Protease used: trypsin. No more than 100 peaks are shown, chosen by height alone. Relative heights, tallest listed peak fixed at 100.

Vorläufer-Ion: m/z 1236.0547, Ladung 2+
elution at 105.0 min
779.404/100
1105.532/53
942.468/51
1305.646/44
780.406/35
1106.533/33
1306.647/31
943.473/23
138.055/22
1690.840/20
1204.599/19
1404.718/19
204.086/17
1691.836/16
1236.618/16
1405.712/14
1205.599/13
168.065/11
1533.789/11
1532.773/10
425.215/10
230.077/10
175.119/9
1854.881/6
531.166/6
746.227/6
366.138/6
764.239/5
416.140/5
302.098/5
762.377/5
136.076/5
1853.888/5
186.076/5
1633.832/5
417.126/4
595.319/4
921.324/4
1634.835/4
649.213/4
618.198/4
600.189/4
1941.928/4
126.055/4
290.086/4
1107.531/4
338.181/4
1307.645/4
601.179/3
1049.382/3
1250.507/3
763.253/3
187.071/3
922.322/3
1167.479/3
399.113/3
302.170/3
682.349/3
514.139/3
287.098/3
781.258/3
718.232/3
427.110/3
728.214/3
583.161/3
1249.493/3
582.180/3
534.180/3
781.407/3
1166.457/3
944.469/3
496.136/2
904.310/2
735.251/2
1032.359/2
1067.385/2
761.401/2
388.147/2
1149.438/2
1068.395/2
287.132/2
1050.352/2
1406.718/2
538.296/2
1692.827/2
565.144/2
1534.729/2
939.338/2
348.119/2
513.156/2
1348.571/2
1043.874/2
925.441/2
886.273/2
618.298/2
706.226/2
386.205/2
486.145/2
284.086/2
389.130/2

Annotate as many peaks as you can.
175.12	y1
338.18	y2
425.22	y3
538.30	y4
595.32	y5
682.35	y6
779.40	y7
942.47	y8
1105.53	y9
1204.60	y10
1305.65	y11
1404.72	y12
1532.77	y13
1633.83	y14
1690.84	y15
1853.89	y16
230.08	b2
287.10	b3
416.14	b4
531.17	b5
618.20	b6
781.26	b7
939.34	b9
1067.39	b10
1166.46	b11
761.40	y7-H2O
762.38	y7-NH3
925.44	y8-NH3
399.11	b4-NH3
513.16	b5-H2O
514.14	b5-NH3
600.19	b6-H2O
601.18	b6-NH3
763.25	b7-H2O
764.24	b7-NH3
921.32	b9-H2O
1049.38	b10-H2O
1050.35	b10-NH3
1149.44	b11-NH3
1249.49	b12-H2O
1348.57	b13-H2O
388.15	a4
187.07	internal-GE
284.09	internal-DGE-H2O
287.13	internal-GTQ
302.10	internal-DGE
386.21	internal-GTQV
389.13	internal-GEDS
417.13	internal-DGED
136.08	Y immonium
780.41	y7 iso1
781.41	y7 iso2
922.32	b9-H2O iso1
943.47	y8 iso1
944.47	y8 iso2
1068.40	b10 iso1
1106.53	y9 iso1
1107.53	y9 iso2
1205.60	y10 iso1
1250.51	b12-H2O iso1
1306.65	y11 iso1
1307.65	y11 iso2
1405.71	y12 iso1
1406.72	y12 iso2
1533.79	y13 iso1
1634.84	y14 iso1
1691.84	y15 iso1
1692.83	y15 iso2
1854.88	y16 iso1

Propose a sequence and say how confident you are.
NDGEDSYGTQVTVYYPSGLSYR
Assignment confidence: 99%